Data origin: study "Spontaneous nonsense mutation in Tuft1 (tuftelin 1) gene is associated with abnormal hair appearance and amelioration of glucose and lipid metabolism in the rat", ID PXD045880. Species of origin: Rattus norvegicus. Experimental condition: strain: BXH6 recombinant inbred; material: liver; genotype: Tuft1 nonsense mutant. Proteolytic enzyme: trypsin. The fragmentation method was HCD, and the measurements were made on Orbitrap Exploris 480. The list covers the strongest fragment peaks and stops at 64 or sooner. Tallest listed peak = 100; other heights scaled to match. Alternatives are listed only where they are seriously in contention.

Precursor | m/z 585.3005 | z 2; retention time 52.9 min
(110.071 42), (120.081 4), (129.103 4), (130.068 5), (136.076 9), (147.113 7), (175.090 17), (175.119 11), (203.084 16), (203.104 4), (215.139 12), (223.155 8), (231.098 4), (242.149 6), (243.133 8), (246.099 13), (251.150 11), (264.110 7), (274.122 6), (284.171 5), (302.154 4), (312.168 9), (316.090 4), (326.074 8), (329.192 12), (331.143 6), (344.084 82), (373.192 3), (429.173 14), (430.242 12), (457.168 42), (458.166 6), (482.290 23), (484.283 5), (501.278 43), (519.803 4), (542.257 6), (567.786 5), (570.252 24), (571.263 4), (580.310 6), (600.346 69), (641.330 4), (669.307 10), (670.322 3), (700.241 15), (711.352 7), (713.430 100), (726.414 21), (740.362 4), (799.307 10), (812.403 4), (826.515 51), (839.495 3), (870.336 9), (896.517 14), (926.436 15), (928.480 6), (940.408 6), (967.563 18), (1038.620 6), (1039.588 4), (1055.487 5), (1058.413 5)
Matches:
1. GC(+45.99)HLLVATPGR (0.99)
Monoisotopic mass: 1168.5845 Da
Mass error: +1.6 ppm
Bonds covered: 8 of 10
Measured neutral mass: 1168.586 Da
Stretches of unproven order: G1-C2, P9-G10
Explained peaks: y(1) = 175.119; y(3) = 329.192; y(4) = 430.242; y(5) = 501.278; y(6) = 600.346; y(7) = 713.430; y(8) = 826.515; y(9)++ = 482.290; b(3) = 344.084; b(4) = 457.168; b(5) = 570.252; b(7) = 740.362; y(3)-NH3 = 312.168; b(3)-H2O = 326.074; a(3) = 316.090; a(4) = 429.173; a(5) = 542.257; int. HL-CO = 223.155; int. HL = 251.150; immonium H = 110.071
Another precursor seems to contribute: MAAGISLELHK (2+, m/z 585.32): y(1) = 147.113; b(2) = 203.084; b(3) = 274.122; y(2) = 284.171; b(4) = 331.143; y(6) = 726.414; y(7) = 839.495; y(8) = 896.517; y(9) = 967.563